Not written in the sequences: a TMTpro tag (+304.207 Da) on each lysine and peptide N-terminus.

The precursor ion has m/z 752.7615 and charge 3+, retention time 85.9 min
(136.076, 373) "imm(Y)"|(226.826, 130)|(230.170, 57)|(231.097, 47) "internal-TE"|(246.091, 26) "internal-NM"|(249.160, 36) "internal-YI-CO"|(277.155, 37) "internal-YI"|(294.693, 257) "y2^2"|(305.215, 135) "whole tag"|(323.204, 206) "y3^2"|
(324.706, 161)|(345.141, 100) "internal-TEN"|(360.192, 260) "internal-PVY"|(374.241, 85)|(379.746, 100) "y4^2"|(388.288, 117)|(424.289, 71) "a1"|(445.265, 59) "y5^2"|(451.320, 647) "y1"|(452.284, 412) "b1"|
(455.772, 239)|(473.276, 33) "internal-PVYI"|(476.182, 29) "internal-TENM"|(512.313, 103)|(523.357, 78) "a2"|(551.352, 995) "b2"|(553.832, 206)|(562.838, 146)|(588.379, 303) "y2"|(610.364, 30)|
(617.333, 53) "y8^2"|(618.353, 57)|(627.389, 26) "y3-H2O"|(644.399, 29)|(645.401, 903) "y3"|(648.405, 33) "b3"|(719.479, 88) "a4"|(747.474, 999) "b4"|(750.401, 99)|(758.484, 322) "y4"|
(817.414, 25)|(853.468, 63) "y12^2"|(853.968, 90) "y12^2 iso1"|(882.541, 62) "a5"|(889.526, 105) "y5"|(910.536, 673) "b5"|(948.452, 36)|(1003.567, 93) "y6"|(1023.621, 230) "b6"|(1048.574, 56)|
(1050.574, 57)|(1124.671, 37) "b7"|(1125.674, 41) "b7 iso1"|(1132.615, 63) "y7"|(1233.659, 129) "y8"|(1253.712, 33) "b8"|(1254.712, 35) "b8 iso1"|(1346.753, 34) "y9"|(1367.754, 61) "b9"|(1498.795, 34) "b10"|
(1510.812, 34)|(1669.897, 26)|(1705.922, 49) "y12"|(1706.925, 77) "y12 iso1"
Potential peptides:
* FVPVYITENMIGHK (99%)
Modified residues: only the fixed ones | Elemental formula: C93[13C]14H168N20[15N]4O26S | Monoisotopic mass: 2255.2633 Da | Precursor error: -0.3 ppm | Protein's organism: Bdellovibrio bacteriovorus | Measured neutral mass: 2255.263 Da | Residues the ladder does not order: none

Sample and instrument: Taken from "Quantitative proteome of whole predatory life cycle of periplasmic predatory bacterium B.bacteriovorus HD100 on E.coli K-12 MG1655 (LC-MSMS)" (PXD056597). Source organism: Bdellovibrio bacteriovorus HD100. Conditions of this sample: strain: HD100 and K-12 MG1655; material: cell pellet; genotype: wild type; medium: Ca/HEPES buffer. The sample was digested using trypsin. The spectra were recorded on Orbitrap Fusion Lumos.